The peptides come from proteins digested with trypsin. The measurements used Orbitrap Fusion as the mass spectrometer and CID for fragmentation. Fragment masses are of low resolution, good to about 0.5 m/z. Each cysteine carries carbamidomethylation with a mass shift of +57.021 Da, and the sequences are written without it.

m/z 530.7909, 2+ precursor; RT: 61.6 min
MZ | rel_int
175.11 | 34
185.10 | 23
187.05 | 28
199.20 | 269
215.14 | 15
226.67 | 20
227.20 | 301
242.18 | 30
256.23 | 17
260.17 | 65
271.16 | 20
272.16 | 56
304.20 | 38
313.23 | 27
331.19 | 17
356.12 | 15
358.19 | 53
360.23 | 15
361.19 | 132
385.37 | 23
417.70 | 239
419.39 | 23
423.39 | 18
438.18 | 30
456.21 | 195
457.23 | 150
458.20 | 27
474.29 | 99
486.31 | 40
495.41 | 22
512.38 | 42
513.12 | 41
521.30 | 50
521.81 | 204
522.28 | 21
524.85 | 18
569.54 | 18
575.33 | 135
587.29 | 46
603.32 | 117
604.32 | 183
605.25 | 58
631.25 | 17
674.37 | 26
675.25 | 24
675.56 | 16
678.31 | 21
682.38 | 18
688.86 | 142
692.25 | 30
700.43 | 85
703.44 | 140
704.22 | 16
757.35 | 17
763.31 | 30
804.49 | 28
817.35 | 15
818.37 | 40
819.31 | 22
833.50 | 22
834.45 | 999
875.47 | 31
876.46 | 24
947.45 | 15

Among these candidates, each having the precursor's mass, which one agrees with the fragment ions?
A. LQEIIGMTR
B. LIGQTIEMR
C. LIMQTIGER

C, namely LIMQTIGER.

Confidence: confident
Annotated peaks: y7 (834.45), b2 (227.20), a2 (199.20), y7^2 (417.70), precursor-H2O^2 (521.81), y4-H2O (456.21), y6 (703.44), y5 (575.33), y3 (361.19), y4 (474.29), b6 (700.43), b3 (358.19), b5 (587.29), b4 (486.31), y2 (304.20), y1 (175.11), b6-H2O (682.38)